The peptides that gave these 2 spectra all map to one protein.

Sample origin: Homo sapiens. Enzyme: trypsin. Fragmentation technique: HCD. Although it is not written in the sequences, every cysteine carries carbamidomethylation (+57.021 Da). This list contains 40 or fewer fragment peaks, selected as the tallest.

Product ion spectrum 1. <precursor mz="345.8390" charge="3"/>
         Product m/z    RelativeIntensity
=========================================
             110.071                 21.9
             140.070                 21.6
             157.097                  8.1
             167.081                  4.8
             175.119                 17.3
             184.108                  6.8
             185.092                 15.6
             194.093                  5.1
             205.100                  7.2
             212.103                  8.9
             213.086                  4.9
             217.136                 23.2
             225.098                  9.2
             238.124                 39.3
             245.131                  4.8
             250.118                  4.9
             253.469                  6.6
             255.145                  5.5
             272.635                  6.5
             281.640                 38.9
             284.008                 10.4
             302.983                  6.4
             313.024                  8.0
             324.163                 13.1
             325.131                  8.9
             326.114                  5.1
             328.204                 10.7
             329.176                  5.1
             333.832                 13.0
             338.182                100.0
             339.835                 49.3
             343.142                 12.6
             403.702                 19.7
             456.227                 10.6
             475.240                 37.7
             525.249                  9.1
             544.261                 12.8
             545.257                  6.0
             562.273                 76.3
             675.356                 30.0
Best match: QTMLSHYR (secure)
Peaks accounted for: y2 338.182, y4 562.273, p-H2O^3 339.835, y3^2 238.124, y4^2 281.640, y3 475.240, y5 675.356, internal ML-CO 217.136, Imm-H 110.071, y6^2 403.702, y1 175.119, y4-H2O 544.261, b3-H2O 343.142, b4-H2O 456.227, internal SH 225.098, b2-H2O 212.103, y4-H2O^2 272.635, y5-H2O^2 329.176, b2-NH3 213.086, internal ML 245.131

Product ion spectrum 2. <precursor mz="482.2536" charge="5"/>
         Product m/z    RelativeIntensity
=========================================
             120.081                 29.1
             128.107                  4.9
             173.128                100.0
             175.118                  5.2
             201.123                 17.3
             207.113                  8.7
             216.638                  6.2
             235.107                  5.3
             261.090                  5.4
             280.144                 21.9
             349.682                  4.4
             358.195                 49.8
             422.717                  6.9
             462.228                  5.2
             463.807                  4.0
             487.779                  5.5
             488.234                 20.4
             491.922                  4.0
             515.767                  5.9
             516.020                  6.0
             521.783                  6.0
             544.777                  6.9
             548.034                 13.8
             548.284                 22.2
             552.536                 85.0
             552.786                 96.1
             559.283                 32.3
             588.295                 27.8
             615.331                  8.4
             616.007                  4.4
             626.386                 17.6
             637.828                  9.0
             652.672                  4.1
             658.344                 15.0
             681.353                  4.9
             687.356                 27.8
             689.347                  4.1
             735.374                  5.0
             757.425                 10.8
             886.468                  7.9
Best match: SIFSESRKPTVSIMEPGETRR (secure)
Peaks accounted for: a2 173.128, y6^2 358.195, Imm-F 120.081, y18^3 687.356, y10^2 588.295, y8^2 488.234, b2 201.123, y17^3 658.344, y11^2 637.828, internal FS-CO 207.113, y16^3 615.331, y7^2 422.717, y9^2 544.777, y3^2 216.638, internal ME 261.090, internal FS 235.107, y1 175.118, y6-NH3^2 349.682

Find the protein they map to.
Tripartite motif-containing protein 29 (TRIM29, Q14134).

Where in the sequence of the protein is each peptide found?
SIFSESRKPTVSIMEPGETRR (130-150), QTMLSHYR (565-572).

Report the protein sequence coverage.
5% of the protein: 29 of 588 residues.